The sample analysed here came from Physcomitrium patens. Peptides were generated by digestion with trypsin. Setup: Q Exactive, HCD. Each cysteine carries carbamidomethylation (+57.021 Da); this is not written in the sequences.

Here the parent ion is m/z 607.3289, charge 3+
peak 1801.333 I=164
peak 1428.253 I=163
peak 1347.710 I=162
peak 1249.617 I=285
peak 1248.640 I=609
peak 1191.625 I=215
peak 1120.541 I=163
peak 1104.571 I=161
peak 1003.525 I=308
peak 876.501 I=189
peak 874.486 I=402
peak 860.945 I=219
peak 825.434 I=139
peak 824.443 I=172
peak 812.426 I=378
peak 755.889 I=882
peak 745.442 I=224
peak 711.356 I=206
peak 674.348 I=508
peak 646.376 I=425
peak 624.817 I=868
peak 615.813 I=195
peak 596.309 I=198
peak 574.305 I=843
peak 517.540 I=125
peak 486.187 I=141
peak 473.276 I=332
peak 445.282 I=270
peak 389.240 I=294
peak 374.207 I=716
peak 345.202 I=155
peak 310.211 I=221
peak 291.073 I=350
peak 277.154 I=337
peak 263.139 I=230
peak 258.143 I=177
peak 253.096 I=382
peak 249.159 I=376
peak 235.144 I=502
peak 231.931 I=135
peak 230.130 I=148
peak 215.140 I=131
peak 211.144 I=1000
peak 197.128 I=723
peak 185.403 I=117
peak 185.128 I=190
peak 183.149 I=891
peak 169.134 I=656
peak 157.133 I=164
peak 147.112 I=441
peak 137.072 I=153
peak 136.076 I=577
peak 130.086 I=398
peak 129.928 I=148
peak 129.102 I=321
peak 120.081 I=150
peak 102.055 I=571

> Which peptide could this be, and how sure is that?
VPLYVGSTEEVEKLEK
Probability: 99%
Lower-ranked matches: nothing close

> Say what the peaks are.
ion	m/z
int. PL	211.144
int. PL-CO	183.149
y13++	755.889
y11++	624.817
y15+++	574.305
b2	197.128
int. PLY	374.207
a2	169.134
y11	1248.640
imm(Y)	136.076
imm(E)	102.055
y12++	674.348
int. YV-CO	235.144
y1	147.112
y5	646.376
y7	874.486
y1-NH3	130.086
y14++	812.426
int. LY-CO	249.159
int. LY	277.154
b4	473.276
y1-H2O	129.102
y8	1003.525
y3	389.240
a4	445.282
int. YV	263.139
y6	745.442
b3	310.211
y15++	860.945
y10	1191.625
y10++	596.309
y11-H2O++	615.813
y2-H2O	258.143
y12	1347.710
y9	1104.571